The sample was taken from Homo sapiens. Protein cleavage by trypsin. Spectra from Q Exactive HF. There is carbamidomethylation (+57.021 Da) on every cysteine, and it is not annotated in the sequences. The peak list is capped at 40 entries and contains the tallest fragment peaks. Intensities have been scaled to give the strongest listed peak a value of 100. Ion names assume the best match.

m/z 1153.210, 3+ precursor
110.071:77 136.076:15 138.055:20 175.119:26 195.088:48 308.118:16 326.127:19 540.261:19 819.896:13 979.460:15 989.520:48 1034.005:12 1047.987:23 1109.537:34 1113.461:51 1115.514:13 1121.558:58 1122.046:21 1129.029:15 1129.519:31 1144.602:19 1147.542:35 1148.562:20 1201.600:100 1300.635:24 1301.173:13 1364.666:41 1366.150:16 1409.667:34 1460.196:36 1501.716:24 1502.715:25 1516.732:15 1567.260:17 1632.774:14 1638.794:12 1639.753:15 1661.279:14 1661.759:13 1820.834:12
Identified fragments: 110.071: imm. H, 136.076: imm. Y, 175.119: y1+, 195.088: b2+, 308.118: b3-H2O+, 326.127: b3+, 540.261: b5+, 819.896: y14++, 989.520: y9+, 1129.029: b19++, 1147.542: precursor-NH3+++, 1201.600: y11+, 1364.666: y12+, 1501.716: y13+, 1502.715: y13+ isotope, 1638.794: y14+
Candidate: HGMTLTSMYQNSNIQIHHYPN[Deamidated]GIVTVNCAR
Certainty: 90%
Elemental formula: C147H229N45O46S3; Calculated mass: 3456.6125 Da; Intensity explained: 50%; Protein: Transforming growth factor-beta-induced protein ig-h3 (TGFBI, Q15582); Protein positions: 187-216; Species: Homo sapiens; Neutral mass: 3456.608 Da; Order not shown by the fragments: H1-G2, T4-L5, T6-I16, P20-N21, G22-A29